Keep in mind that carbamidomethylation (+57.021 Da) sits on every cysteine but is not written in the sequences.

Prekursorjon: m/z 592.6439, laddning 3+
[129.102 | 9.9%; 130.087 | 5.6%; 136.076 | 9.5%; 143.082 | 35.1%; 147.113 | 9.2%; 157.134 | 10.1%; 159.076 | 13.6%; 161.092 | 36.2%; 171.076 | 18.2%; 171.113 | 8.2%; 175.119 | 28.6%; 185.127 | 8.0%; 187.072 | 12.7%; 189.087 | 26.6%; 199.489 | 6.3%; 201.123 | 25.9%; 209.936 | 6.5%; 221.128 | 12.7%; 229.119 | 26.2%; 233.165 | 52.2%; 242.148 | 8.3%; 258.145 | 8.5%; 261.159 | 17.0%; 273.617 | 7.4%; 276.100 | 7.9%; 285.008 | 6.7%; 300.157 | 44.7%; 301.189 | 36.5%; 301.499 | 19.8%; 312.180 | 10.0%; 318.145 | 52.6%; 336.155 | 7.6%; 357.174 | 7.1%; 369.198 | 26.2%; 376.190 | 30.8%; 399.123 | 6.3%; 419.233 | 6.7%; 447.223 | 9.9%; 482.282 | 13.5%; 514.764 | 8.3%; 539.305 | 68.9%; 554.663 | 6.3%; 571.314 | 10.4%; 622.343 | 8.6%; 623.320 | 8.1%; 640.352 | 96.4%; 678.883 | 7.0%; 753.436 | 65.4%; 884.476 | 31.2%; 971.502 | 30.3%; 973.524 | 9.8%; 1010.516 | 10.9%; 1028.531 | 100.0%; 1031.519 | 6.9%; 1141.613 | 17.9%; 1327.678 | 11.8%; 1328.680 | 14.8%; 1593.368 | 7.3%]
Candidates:
  STFIDALGSMLTGLGHR (99%)
Modified residues: none | Molecular formula: C77H126N22O24S | Explained intensity: 80% | Bonds covered: 14 of 16 | Taxon: Streptomyces peucetius | Observed mass: 1774.910 Da | Stretches of unproven order: S1-T2, D5-A6
Peak labels: 157.134 is int. AL-CO | 159.076 is int. TG | 161.092 is a(2) | 171.076 is b(2)-H2O | 171.113 is int. LG | 175.119 is y(1) | 185.127 is int. AL | 187.072 is int. DA | 189.087 is b(2) | 201.123 is int. ID-CO | 229.119 is int. ID | 233.165 is int. FI-CO | 242.148 is int. ALG | 258.145 is int. LGS | 261.159 is int. FI | 276.100 is int. GSM | 300.157 is int. IDA | 312.180 is y(2) | 318.145 is b(3)-H2O | 336.155 is b(3) | 357.174 is int. DALG | 369.198 is y(3) | 447.223 is int. FIDA | 482.282 is y(4) | 514.764 is y(10)²⁺ | 539.305 is y(5) | 571.314 is y(11)²⁺ | 622.343 is y(6)-H2O | 623.320 is y(6)-NH3 | 640.352 is y(6) | 753.436 is y(7) | 884.476 is y(8) | 971.502 is y(9) | 1010.516 is y(10)-H2O | 1028.531 is y(10) | 1141.613 is y(11) | 1327.678 is y(13) | 1328.680 is y(13) isotope

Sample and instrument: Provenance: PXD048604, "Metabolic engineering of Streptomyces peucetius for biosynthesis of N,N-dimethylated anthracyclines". The specimen is from Streptomyces peucetius subsp. caesius. Digest: trypsin. Mass spectrometer Q Exactive HF, fragmentation HCD.